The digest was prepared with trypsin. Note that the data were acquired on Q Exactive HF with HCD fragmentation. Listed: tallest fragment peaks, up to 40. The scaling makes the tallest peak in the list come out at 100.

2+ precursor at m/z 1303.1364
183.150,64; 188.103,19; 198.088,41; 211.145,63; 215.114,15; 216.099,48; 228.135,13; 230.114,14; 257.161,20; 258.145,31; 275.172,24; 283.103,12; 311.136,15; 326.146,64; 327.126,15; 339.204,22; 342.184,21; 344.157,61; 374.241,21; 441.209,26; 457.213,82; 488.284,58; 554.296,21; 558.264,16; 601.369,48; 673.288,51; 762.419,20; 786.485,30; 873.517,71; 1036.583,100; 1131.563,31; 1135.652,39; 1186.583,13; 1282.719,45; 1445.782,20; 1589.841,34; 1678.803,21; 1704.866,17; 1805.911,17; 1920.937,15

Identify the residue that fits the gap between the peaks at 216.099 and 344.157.
Gap: 128.058 | Match: glutamine (Q) | Residue mass: 128.059

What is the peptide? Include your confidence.
#1 NTQPIMDTDGSYFVYSK(+57.02)LNVQK, probability 0.90

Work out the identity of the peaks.
* 183.150 = PI-CO internal
* 188.103 = a2
* 198.088 = b2-H2O
* 211.145 = PI internal
* 216.099 = b2
* 228.135 = LN internal
* 230.114 = TQ internal
* 257.161 = y2-H2O
* 258.145 = y2-NH3
* 275.172 = y2
* 326.146 = b3-H2O
* 339.204 = QPI internal
* 342.184 = PIM internal
* 344.157 = b3
* 374.241 = y3
* 441.209 = b4
* 457.213 = PIMD internal
* 488.284 = y4
* 554.296 = b5
* 558.264 = PIMDT internal
* 601.369 = y5
* 673.288 = PIMDTD internal
* 786.485 = y6
* 873.517 = y7
* 1036.583 = y8
* 1131.563 = y19++
* 1135.652 = y9
* 1186.583 = y20-H2O++
* 1282.719 = y10
* 1445.782 = y11
* 1589.841 = y13
* 1704.866 = y14
* 1805.911 = y15
* 1920.937 = y16

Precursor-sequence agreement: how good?
Referenced to the computed m/z of 1303.1338, the error is +2.0 ppm.

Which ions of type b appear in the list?
b2, b3, b4 and b5.